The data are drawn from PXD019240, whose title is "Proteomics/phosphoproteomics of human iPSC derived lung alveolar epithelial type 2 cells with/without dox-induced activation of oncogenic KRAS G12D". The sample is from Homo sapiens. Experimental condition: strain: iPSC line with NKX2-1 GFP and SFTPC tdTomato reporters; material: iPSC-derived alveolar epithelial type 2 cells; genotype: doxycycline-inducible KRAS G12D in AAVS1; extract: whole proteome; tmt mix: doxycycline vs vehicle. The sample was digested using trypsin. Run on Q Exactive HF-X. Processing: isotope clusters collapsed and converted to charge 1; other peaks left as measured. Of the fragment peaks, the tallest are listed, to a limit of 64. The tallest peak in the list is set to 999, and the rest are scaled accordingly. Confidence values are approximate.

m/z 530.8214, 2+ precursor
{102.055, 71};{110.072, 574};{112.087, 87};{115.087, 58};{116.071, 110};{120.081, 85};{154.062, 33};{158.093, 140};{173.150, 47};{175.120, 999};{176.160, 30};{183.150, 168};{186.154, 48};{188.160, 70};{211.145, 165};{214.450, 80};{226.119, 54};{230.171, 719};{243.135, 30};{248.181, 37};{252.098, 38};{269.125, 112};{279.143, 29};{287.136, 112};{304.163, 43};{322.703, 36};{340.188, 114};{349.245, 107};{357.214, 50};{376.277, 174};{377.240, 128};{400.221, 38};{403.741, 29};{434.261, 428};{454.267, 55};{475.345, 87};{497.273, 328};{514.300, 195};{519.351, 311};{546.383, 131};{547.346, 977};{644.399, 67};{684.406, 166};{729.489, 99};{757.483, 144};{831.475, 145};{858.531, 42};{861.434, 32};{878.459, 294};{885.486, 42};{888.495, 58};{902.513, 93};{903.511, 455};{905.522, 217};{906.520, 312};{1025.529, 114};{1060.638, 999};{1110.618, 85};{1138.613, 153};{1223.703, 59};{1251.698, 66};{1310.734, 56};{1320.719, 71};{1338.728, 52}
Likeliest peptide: (+229.16)-FGLPLER
Confidence in the match: about even, 60%
Other candidates: (+229.16)-FGIPIER - about even, 40%
Precursor neutral mass: 1059.628 Da
Ion assignments, assuming the first:
y1 175.12
y2 304.16
y4 514.30
y6 684.41
b1 377.24
b2 434.26
b3 547.35
b4 644.40
b5 757.48
y1-NH3 158.09
y2-NH3 287.14
y3-NH3 400.22
y4-NH3 497.27
a1 349.25
a3 519.35
a5 729.49
precursor 1060.64
internal PLE 340.19
imm. E 102.06
imm. R-NH3 112.09
imm. F 120.08
tag ion 230.17